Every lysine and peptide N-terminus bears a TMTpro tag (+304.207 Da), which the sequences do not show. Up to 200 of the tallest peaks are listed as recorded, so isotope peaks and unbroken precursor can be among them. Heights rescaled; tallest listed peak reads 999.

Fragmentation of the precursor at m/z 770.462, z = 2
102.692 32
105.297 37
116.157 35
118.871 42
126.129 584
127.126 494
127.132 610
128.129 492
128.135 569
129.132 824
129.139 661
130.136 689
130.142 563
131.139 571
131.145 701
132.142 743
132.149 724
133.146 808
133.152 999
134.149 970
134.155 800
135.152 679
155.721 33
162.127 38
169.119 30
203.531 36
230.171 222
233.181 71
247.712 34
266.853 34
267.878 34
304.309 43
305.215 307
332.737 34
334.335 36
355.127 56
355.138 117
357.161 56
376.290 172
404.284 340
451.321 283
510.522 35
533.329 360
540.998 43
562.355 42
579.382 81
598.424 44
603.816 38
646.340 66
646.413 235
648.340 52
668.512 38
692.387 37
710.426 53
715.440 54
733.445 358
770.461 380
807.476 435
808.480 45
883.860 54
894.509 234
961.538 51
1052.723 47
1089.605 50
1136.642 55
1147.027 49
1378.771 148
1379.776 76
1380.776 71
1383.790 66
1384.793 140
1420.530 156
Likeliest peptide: VELSPMQK [firm]
Calculated monoisotopic mass: 1538.8987 Da | Explained intensity: 88% | Bonds covered: 7 of 7
Annotation:
tag reporter: 126.129
tag reporter: 127.126
tag reporter: 127.132
tag reporter: 128.129
tag reporter: 128.135
tag reporter: 129.132
tag reporter: 129.139
tag reporter: 130.136
tag reporter: 130.142
tag reporter: 131.139
tag reporter: 131.145
tag reporter: 132.142
tag reporter: 132.149
tag reporter: 133.146
tag reporter: 133.152
tag reporter: 134.149
tag reporter: 134.155
tag reporter: 135.152
cleaved tag: 305.215
int PMQ: 357.161
a1: 376.290
b1: 404.284
y1: 451.321
b2: 533.329
y2-NH3: 562.355
y2: 579.382
b3: 646.413
y3: 710.426
b4-H2O: 715.440
b4: 733.445
precursor++: 770.461
y4: 807.476
y4 13C: 808.480
y5: 894.509
b6: 961.538
b7: 1089.605
y7: 1136.642

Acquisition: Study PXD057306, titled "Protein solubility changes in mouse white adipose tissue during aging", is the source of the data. organism=Mus musculus. Recorded for this sample: run type: fraction series; material: white adipose tissue; fraction: basic pH reverse phase fraction 34. The proteins had been digested by trypsin. How were the spectra acquired? On Q Exactive HF, using HCD.